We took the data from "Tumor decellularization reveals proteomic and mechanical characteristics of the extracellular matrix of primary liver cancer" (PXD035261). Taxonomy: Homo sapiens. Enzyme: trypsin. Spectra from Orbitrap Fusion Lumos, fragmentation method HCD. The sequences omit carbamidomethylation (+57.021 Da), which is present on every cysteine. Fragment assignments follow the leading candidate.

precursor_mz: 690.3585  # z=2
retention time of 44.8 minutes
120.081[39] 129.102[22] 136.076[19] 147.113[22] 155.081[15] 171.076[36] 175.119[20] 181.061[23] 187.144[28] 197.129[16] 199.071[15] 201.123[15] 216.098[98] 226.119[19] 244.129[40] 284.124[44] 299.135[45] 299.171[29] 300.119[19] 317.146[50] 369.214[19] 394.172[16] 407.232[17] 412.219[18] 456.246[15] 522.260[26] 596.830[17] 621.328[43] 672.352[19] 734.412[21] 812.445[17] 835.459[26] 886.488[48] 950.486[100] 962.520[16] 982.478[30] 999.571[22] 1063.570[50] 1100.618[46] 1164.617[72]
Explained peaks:
y1: 147.11
y3: 407.23
y4: 522.26
y5: 621.33
y6: 734.41
y7: 835.46
y8: 950.49
y9: 1063.57
y10: 1164.62
b2: 216.10
b3: 317.15
y1-H2O: 129.10
y8-CH4SO: 886.49
y9-CH4SO: 999.57
y10-CH4SO: 1100.62
b2-NH3: 199.07
b3-H2O: 299.14
b3-NH3: 300.12
b4-H2O: 412.22
Proposed peptides: {"SQTIDTIVDM(+15.99)IK": "very high"}
Modifications: oxidation on M10
Monoisotopic mass: 1378.7014 Da
Precursor mass error: +0.8 ppm
Backbone bonds with an ion: 9 of 11
Protein: Collagen alpha-1(VI) chain (COL6A1, P12109)
Precursor neutral mass: 1378.702 Da
Order not shown by the fragments: S1-Q2, M10-I11